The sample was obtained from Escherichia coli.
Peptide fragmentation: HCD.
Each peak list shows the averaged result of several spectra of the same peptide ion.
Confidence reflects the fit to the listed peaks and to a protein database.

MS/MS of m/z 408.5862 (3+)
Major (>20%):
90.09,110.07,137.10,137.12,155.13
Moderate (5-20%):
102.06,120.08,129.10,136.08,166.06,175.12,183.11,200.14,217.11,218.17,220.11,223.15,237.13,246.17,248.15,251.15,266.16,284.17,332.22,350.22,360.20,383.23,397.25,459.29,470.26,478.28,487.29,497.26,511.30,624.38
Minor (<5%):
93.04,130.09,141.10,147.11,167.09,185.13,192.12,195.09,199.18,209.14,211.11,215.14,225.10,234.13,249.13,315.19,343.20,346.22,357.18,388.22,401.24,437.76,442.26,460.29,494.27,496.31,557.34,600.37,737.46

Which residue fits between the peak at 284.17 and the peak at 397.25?
Between the peaks lies a gap of 113.08, matching leucine or isoleucine (L/I), for which the residue mass is 113.08.

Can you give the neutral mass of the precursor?
1222.737 Da, which is the difference m/z − 1.00728 multiplied by 3.

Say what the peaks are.
- y1, 155.13
- y2, 284.17
- y3, 397.25
- y4, 511.30
- y5, 624.38
- y6, 737.46
- y7++, 437.76
- b4, 487.29
- b5, 600.37
- y1-H2O, 137.12
- y2-H2O, 266.16
- y4-NH3, 494.27
- b2-NH3, 234.13
- b3-H2O, 332.22
- b4-NH3, 470.26
- a4, 459.29
- VHI internal, 350.22
- NLE internal, 357.18
- HIIN internal, 478.28
- imm E, 102.06
- imm H, 110.07
- a4 13C, 460.29

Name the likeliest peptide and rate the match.
NK[Label:13C(6)15N(2)]VHIINLEK[Label:13C(6)15N(2)]
Confidence in the match: 0.99
Could also be: none

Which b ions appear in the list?
b4 and b5.